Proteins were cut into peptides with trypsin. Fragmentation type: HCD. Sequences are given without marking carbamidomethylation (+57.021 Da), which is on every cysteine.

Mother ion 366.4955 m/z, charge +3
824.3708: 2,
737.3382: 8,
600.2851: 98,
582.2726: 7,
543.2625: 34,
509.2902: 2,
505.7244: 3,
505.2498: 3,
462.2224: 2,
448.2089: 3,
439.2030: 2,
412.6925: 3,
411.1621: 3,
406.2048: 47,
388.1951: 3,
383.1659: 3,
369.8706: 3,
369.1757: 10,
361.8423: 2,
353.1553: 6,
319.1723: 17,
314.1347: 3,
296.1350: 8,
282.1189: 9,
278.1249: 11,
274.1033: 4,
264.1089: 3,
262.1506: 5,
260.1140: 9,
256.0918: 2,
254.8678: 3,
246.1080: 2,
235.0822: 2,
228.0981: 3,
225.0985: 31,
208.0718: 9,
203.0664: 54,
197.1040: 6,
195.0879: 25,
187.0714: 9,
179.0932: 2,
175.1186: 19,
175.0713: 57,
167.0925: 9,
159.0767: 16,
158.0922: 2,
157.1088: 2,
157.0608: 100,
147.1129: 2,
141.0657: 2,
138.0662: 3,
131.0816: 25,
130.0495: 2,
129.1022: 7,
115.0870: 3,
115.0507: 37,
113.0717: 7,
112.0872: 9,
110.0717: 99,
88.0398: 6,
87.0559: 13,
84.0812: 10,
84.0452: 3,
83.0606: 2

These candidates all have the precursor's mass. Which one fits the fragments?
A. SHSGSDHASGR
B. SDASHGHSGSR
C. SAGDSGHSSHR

B, that is, SDASHGHSGSR. Matched b and y ions by option: 4 for A, 14 for B and 3 for C.

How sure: 99%
Peak annotations:
  110.0717 imm(H)
  600.2851 y6
  175.0713 a2
  203.0664 b2
  406.2048 y4
  543.2625 y5
  225.0985 int(SH)
  131.0816 int(AS-CO)
  195.0879 int(HG)
  175.1186 y1
  319.1723 y3
  159.0767 int(AS)
  278.1249 int(ASH-H2O)
  369.1757 y7++
  187.0714 int(DA)
  112.0872 imm(R-NH3)
  167.0925 int(HG-CO)
  282.1189 int(SHG)
  296.1350 int(ASH)
  737.3382 y7
  582.2726 y6-H2O
  197.1040 int(SH-CO)
  88.0398 imm(D)
  353.1553 int(ASHG)
  262.1506 y2
  274.1033 b3
  411.1621 int(DASH)
  412.6925 y8++
  505.7244 y10++
  388.1951 y4-H2O
  264.1089 int(SHG-H2O)
  448.2089 y9++
  256.0918 b3-H2O
  141.0657 int(AS-H2O)
  439.2030 y9-H2O++
  158.0922 y1-NH3
  824.3708 y8
  246.1080 a3
  157.1088 y1-H2O